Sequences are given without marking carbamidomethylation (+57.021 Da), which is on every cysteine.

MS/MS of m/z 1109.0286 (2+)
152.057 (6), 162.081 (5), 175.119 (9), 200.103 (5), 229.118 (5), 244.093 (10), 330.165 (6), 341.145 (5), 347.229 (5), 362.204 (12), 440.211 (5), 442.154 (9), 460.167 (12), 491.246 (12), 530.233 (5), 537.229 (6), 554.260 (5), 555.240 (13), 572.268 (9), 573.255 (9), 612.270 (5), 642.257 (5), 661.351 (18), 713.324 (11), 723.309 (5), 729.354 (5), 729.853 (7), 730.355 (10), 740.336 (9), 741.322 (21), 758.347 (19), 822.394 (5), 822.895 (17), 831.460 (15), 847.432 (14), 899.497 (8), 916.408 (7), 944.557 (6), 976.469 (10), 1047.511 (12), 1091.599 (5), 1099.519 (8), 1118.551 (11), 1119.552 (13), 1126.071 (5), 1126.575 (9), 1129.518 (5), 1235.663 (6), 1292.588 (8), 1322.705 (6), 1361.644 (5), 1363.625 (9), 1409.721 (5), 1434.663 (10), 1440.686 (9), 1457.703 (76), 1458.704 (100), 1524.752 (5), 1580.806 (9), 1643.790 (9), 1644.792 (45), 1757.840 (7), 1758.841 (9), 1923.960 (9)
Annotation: 916.408 y8 | 1129.518 y10 +NV | 1292.588 y11 +Y | 1363.625 y12 +A | 1434.663 y13 +A | 1644.792 y15 +PI | 822.895 y15^2 | 244.093 b2 +NE | 460.167 b4 +SE | 573.255 b5 +L | 1580.806 y15-CH4SO | 442.154 b4-H2O | 555.240 b5-H2O | 330.165 int. SEL
Putative IDs: {"NESELPIAAYNVSGEYSM[Oxidation]VK": "strong"}
Modifications: oxidation on M18; Formula: C96H149N23O35S; Intensity explained: 22%; Bond coverage: 8 of 19; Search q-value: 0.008; Order not shown by the fragments: N1-E2, S3-E4, P6-I7, N11-V12, S13-K20

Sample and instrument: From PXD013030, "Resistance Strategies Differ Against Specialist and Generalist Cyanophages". Enzyme used for proteolysis: trypsin. MS/MS on Q Exactive, fragmentation by HCD.